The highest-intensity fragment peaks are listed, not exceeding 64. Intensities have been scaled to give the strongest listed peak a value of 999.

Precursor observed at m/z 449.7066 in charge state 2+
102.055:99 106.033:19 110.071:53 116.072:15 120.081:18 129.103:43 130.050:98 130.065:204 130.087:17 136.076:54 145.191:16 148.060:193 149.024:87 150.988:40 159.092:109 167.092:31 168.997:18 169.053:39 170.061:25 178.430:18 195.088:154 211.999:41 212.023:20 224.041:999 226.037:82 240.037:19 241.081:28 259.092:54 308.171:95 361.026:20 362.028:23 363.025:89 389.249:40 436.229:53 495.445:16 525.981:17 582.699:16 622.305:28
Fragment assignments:
y1 148.060
b2 195.088
b3 308.171
b4 436.229
b5 622.305
y1-H2O 130.050
y2-H2O 259.092
a2 167.092
E immonium 102.055
H immonium 110.071
W immonium 159.092
Top candidate: GHIQWEE
Probability: 98%
Matched intensity: 32%
Protein: Probable phosphatase YqeG (yqeG, P54452)
Species: Bacillus subtilis
Order taken from the database: G1-H2

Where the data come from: The sample material stems from Bacillus subtilis subsp. subtilis str. 168. Sample conditions: strain: 168. Cleaved with trypsin. Acquisition was done on Q Exactive.